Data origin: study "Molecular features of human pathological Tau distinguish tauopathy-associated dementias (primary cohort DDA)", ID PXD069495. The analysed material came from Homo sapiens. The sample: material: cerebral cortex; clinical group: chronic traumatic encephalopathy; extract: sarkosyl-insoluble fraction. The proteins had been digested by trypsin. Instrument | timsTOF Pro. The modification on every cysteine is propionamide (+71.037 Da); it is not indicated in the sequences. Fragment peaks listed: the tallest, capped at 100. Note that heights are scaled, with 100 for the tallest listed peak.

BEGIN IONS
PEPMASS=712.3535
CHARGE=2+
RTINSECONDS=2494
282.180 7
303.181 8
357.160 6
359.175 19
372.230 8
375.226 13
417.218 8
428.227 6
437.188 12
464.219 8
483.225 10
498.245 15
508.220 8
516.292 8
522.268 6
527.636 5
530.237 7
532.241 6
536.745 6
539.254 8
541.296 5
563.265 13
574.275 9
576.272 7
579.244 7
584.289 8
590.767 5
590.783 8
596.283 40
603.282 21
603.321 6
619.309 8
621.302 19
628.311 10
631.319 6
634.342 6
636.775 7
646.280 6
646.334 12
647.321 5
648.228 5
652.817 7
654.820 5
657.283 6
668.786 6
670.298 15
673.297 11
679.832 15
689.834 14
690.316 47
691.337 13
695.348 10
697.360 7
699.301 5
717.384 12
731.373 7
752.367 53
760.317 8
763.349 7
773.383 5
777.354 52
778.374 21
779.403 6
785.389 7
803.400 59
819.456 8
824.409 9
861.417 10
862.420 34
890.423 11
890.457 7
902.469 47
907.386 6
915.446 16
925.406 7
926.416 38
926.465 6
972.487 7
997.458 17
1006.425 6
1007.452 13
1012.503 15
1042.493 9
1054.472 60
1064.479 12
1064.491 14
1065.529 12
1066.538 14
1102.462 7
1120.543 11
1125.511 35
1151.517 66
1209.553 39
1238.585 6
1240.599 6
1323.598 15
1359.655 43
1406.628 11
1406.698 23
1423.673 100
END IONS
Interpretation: ALCYVISGQDQR
Conf.: 99%
Modified residues: only the fixed ones | Molecular formula: C60H98N18O20S | Theoretical neutral mass: 1422.6925 Da | Intensity explained: 17% | Bond coverage: 6 of 11 | Protein match: Microtubule-associated protein 1S (MAP1S, Q66K74) | Taxon: Homo sapiens | Order taken from the database: A1-C3, G8-D10, Q11-R12
Identified fragments:
mz,ion
803.400,y7
690.316,y6
902.469,y8
603.282,y5
359.175,b3
621.302,b5
1066.538,y9 isotope
1065.529,y9
673.297,y6-NH3
303.181,y2
785.389,y7-H2O